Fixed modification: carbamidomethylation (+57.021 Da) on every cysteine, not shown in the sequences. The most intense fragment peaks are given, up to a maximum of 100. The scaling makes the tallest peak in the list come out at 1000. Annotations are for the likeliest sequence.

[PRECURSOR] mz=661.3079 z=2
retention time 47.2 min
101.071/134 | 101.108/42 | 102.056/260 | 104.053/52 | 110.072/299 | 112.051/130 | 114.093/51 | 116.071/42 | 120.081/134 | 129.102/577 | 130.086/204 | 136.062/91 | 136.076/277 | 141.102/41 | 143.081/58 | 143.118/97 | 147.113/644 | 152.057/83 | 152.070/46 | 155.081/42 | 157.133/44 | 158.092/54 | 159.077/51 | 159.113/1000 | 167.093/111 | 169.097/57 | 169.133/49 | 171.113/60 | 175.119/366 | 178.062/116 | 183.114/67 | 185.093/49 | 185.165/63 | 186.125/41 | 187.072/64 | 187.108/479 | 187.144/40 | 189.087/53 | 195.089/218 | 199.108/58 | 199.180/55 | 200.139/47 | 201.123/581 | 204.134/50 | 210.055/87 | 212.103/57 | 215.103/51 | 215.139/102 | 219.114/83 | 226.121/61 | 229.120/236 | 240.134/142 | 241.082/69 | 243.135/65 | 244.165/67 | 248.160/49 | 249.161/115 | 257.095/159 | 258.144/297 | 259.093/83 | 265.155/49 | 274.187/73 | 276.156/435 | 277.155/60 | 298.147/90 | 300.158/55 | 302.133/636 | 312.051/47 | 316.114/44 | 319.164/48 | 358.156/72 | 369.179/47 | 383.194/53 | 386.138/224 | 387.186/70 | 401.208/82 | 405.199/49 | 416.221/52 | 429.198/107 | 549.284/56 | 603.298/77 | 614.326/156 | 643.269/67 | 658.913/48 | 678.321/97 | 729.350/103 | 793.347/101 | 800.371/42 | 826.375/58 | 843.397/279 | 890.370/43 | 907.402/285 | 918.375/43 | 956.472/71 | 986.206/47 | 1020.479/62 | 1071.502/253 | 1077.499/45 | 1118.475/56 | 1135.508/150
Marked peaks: 101.07: immonium Q | 102.06: immonium E | 104.05: immonium M | 158.09: y1-NH3 | 159.11: a2 | 169.10: b2-H2O | 175.12: y1 | 187.11: b2 | 274.19: y2 | 302.13: b3 | 549.28: y4 | 614.33: y5-CH4SO | 678.32: y5 | 729.35: y6-CH4SO | 793.35: y6 | 843.40: y7-CH4SO | 890.37: y7-NH3 | 907.40: y7 | 1020.48: y8 | 1071.50: y9-CH4SO | 1118.48: y9-NH3 | 1135.51: y9
Proposed sequence: SVDINDEM(ox)QVR, 0.99
Mods: oxidation on M8; Molecular formula: C52H88N16O22S; Calculated monoisotopic mass: 1320.5980 Da; Error: +2.5 ppm; Bonds covered: 8 of 10; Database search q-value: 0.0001; Protein: Nucleolar complex protein 2 homolog (pro-2, O17580); Residues: 600-610; Taxon: Caenorhabditis elegans; Neutral mass: 1320.601 Da; Residues the ladder does not order: S1-V2, M8-Q9

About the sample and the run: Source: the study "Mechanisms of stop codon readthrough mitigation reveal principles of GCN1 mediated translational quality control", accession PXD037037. The study's record names Caenorhabditis elegans and Homo sapiens. The digestion used trypsin. Instrument: Q Exactive HF (fragmentation by HCD).